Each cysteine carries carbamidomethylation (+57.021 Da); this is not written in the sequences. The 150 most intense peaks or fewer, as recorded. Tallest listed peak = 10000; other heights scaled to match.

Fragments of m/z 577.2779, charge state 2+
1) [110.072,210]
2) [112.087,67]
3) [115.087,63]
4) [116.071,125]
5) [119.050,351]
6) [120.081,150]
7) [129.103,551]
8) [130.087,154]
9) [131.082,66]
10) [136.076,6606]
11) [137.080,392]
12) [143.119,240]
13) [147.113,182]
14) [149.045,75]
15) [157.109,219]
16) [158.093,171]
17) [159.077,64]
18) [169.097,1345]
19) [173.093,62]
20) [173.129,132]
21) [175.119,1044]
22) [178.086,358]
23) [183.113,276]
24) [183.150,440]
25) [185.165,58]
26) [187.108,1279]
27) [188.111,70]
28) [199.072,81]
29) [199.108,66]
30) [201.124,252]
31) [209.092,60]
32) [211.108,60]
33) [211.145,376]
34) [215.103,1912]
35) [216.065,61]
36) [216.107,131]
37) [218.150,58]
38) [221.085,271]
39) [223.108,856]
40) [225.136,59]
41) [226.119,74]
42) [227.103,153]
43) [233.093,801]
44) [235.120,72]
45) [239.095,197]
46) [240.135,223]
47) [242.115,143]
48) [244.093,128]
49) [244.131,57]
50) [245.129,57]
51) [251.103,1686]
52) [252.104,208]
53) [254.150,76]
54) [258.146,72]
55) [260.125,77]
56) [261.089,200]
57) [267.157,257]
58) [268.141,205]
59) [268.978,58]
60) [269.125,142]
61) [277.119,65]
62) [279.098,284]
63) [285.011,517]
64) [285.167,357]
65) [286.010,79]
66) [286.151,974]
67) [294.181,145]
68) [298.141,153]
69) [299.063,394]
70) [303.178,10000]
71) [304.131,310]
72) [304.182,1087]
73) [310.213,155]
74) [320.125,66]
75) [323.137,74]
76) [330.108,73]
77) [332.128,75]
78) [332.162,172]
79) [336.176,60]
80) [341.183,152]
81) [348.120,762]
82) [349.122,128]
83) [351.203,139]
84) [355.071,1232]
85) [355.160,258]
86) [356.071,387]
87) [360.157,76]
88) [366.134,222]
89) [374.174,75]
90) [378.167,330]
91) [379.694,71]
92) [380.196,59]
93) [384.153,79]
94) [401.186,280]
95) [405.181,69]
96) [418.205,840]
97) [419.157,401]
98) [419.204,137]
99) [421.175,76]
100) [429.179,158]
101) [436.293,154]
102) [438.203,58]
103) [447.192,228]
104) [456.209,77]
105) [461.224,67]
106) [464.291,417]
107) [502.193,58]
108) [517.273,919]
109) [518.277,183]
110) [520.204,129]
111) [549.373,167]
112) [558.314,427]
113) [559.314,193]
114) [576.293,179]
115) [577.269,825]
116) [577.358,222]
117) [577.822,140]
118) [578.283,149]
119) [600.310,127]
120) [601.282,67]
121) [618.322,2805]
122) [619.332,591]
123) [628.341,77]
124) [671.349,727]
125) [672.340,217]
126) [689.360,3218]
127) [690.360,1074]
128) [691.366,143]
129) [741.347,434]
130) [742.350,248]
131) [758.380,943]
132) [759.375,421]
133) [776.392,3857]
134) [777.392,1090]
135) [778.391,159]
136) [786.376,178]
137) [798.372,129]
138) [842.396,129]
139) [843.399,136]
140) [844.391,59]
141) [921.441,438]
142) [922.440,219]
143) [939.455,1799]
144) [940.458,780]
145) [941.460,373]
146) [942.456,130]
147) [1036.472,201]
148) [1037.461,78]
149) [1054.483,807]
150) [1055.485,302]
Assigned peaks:
mz,ion
112.087,immonium R-NH3
131.082,SA-CO internal
136.076,immonium Y
137.080,immonium Y isotope
157.109,y1-H2O+
158.093,y1-NH3+
159.077,SA internal
173.093,AT internal
173.129,TV-CO internal
175.119,y1+
183.113,TV-H2O internal
187.108,a2+
188.111,a2+ isotope
201.124,TV internal
215.103,b2+
216.107,b2+ isotope
223.108,YS-CO internal
233.093,YS-H2O internal
242.115,SAT-H2O internal
244.093,DQ internal
251.103,YS internal
252.104,YS internal isotope
260.125,SAT internal
279.098,DY internal
285.167,y2-H2O+
286.151,y2-NH3+
303.178,y2+
304.182,y2+ isotope
336.176,y6-H2O++
360.157,b3-H2O+
378.167,b3+
379.694,y7-H2O++
380.196,y7-H2O++ isotope
418.205,y3+
447.192,b4-H2O+
461.224,y8-H2O++
517.273,y4+
518.277,y4+ isotope
600.310,y5-H2O+
618.322,y5+
671.349,y6-H2O+
672.340,y6-NH3+
689.360,y6+
690.360,y6+ isotope
691.366,y6+ 2nd isotope
758.380,y7-H2O+
776.392,y7+
777.392,y7+ isotope
778.391,y7+ 2nd isotope
921.441,y8-H2O+
922.440,y8-H2O+ isotope
939.455,y8+
940.458,y8+ isotope
941.460,y8+ 2nd isotope
942.456,y8+ 3rd isotope
1036.472,y9-H2O+
1037.461,y9-NH3+
1054.483,y9+
1055.485,y9+ isotope
Top hit: VDYSATVDQR
Posterior probability: 0.99
Molecular formula: C48H76N14O19
Protein match: 26S proteasome non-ATPase regulatory subunit 12 (PSMD12, O00232)
Taxon: Homo sapiens
Observed mass: 1152.541 Da

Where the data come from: The sample is from Homo sapiens. The peptide ions were fragmented by HCD.